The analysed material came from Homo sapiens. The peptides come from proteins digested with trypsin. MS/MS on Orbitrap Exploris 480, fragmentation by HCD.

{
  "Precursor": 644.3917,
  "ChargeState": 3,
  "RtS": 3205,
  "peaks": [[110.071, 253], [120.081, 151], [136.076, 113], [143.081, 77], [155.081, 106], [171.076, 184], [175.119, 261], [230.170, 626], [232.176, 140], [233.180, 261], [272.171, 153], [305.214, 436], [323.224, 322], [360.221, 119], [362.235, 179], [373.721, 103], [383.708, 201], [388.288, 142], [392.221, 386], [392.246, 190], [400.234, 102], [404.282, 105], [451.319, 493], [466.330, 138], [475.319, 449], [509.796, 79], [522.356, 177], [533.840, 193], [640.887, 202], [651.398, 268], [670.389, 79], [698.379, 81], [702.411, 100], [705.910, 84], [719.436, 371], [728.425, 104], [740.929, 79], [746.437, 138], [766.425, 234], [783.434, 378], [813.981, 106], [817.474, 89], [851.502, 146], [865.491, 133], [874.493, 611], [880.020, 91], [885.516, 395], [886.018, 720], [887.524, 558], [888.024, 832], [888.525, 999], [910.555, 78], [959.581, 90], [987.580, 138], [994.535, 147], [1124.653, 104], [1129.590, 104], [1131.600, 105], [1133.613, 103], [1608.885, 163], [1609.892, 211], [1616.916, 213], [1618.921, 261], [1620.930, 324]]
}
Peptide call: [TMTpro]-SIK[TMTpro]EVDEAK[TMTpro] [0.90]
Modified residues: a TMTpro tag on the N-terminus, a TMTpro tag on K3 and a TMTpro tag on K9; Theoretical neutral mass: 1930.1557 Da; Precursor mass error: -1.2 ppm; Backbone bonds with an ion: 7 of 8; From protein: Calpastatin (CAST, P20810); Location: 311-319; Organism: Homo sapiens; Order taken from the database: I2-K3
Annotation:
* 305.214 = whole tag
* 392.246 = b1+
* 451.319 = y1+
* 522.356 = y2+
* 533.840 = b4++
* 640.887 = b6++
* 651.398 = y3+
* 740.929 = b8++
* 766.425 = y4+
* 865.491 = y5+
* 994.535 = y6+